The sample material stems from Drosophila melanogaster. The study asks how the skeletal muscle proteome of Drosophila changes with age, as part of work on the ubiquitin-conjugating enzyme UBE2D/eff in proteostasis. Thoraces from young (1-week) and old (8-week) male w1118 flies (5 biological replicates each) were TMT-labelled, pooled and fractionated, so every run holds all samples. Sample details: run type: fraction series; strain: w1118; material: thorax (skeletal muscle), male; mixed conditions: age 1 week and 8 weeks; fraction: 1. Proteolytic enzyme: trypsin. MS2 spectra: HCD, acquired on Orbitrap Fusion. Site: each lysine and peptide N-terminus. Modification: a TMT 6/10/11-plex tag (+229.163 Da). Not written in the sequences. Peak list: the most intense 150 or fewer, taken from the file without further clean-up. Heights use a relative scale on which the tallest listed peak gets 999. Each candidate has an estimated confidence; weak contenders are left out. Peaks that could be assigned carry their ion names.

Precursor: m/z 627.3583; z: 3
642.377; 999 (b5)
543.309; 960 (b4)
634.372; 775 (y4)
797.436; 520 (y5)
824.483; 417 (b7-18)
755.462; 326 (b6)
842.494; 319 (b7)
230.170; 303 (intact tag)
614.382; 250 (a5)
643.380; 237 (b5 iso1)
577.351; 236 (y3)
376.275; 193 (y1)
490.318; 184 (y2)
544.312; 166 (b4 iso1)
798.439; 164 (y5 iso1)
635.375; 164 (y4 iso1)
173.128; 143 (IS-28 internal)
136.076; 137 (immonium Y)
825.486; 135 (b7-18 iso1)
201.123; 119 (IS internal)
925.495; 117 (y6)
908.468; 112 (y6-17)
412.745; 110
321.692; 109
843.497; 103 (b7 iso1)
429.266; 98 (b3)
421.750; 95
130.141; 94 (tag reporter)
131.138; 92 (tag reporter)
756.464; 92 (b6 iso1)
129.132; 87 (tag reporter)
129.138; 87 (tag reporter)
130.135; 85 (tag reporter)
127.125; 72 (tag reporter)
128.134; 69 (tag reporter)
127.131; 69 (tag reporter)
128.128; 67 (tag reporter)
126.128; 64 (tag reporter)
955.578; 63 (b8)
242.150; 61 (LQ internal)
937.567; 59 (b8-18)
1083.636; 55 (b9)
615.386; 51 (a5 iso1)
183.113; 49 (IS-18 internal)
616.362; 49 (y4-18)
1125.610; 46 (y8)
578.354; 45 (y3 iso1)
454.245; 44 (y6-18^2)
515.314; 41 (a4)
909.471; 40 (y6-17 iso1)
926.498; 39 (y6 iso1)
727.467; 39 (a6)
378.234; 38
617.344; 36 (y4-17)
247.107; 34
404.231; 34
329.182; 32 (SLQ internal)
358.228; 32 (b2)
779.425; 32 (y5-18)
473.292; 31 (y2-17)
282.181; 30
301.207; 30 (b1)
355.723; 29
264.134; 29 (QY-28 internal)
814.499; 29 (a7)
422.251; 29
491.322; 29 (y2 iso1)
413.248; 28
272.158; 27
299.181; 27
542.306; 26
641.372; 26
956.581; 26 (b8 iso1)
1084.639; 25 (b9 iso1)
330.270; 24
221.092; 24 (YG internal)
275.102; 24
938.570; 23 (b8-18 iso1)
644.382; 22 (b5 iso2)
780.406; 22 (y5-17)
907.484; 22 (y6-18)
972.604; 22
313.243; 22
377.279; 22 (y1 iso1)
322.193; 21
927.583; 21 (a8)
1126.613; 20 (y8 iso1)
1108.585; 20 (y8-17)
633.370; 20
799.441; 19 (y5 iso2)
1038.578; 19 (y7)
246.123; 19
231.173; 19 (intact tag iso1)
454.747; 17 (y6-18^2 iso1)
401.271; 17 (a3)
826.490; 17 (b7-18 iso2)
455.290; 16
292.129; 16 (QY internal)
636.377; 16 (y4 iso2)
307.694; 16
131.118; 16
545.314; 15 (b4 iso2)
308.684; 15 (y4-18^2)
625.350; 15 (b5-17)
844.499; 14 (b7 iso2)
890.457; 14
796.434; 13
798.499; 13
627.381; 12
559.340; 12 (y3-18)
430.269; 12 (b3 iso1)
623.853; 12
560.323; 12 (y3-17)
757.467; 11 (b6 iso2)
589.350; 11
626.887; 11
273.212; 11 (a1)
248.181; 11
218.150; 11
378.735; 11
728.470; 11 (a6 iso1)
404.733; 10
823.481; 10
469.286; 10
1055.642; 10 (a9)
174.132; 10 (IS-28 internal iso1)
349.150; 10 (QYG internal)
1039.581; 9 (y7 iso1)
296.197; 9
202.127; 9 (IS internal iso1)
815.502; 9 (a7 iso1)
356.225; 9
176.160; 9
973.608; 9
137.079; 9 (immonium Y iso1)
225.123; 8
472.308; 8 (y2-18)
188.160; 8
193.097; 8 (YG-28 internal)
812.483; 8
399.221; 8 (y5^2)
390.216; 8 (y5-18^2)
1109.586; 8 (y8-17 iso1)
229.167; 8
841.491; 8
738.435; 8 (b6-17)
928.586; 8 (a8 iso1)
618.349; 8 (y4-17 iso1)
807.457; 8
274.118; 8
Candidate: AGANVISLQYGSNK (99%)
PTMs: only the fixed ones | Calculated monoisotopic mass: 1879.0569 Da | Precursor mass error: -2.0 ppm | Intensity explained: 90% | Protein match: Transgelin (Chd64, Q9VZI1) | Protein positions: 160-173 | Organism: Drosophila melanogaster | Neutral mass: 1879.053 Da | Order taken from the database: none